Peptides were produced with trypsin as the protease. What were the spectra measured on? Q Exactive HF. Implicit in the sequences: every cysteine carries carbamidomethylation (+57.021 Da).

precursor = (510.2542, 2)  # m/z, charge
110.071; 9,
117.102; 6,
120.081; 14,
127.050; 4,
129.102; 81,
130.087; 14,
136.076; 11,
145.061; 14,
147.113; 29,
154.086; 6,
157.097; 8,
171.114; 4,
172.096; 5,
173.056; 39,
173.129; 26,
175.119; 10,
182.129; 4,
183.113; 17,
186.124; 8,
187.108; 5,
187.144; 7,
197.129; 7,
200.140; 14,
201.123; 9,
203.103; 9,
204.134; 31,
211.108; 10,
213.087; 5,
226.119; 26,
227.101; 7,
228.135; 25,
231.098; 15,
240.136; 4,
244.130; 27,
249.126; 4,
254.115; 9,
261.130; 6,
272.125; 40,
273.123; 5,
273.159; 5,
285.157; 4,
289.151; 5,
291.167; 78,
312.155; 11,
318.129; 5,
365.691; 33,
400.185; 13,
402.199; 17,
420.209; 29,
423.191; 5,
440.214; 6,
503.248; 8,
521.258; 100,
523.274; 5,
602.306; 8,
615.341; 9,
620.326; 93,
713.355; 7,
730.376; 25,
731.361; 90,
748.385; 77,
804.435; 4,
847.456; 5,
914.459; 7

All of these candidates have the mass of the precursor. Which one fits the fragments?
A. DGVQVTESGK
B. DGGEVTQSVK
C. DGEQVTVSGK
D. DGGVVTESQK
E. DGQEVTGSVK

A = DGVQVTESGK.

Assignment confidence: confident, 99%
What each peak is: 129.102 [y1-H2O+]; 130.087 [y1-NH3+]; 145.061 [a2+]; 147.113 [y1+]; 157.097 [int(GV)]; 173.056 [b2+]; 173.129 [int(VT-CO)]; 183.113 [int(VT-H2O)]; 186.124 [y2-H2O+]; 187.108 [y2-NH3+]; 200.140 [int(VQ-CO)]; 201.123 [int(VT)]; 203.103 [int(TE-CO)]; 204.134 [y2+]; 213.087 [int(TE-H2O)]; 228.135 [int(VQ)]; 231.098 [int(TE)]; 244.130 [a3+]; 254.115 [b3-H2O+]; 261.130 [y5++]; 272.125 [b3+]; 273.159 [y3-H2O+]; 285.157 [int(GVQ)]; 291.167 [y3+]; 318.129 [int(TES)]; 365.691 [y7-H2O++]; 400.185 [b4+]; 402.199 [y4-H2O+]; 420.209 [y4+]; 503.248 [y5-H2O+]; 521.258 [y5+]; 620.326 [y6+]; 730.376 [y7-H2O+]; 731.361 [y7-NH3+]; 748.385 [y7+]; 847.456 [y8+]